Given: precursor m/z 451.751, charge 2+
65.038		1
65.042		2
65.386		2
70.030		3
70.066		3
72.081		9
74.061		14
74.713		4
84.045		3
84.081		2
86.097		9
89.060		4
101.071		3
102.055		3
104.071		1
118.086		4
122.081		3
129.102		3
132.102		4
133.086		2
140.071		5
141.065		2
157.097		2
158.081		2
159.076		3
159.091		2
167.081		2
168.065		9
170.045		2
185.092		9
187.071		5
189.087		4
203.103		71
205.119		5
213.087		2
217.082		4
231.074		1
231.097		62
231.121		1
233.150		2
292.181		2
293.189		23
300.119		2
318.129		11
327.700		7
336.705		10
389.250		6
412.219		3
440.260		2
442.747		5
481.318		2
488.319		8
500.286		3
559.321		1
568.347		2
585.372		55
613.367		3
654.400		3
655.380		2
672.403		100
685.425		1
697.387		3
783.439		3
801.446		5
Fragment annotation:
132.102  y1+ +L
233.150  y2+ +T
389.250  y3+ +R
488.319  y4+ +V
585.372  y5+ +P
293.189  y5++
672.403  y6+ +S
336.705  y6++
801.446  y7+ +E
231.097  b2+ +TE
318.129  b3+ +S
568.347  y5-NH3+
655.380  y6-NH3+
327.700  y6-H2O++
783.439  y7-H2O+
213.087  b2-H2O+
300.119  b3-H2O+
74.061  a1+
203.103  a2+
442.747  parent-H2O++
157.097  SP-CO internal
167.081  SP-H2O internal
185.092  SP internal
189.087  ES-CO internal
217.082  ES internal
440.260  SPVR internal
70.066  immonium P
72.081  immonium V
84.045  immonium E-H2O
86.097  immonium L/I
102.055  immonium E
Best hit: TESPVRTL (confidence 99%)
Formula: C38H67N11O14; Intensity explained: 83%; Bonds covered: 7 of 7; Organism: Homo sapiens

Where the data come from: In terms of species, the sample is from Homo sapiens. Experimental condition: strain: HMy2.C1R transfected with HLA-B*40:02; material: B lymphoblastoid cells; extract: HLA class I-bound peptides (W6/32 immunoaffinity, acid elution). No protease was added before measurement. Fragment spectra were generated by HCD and measured on Q Exactive.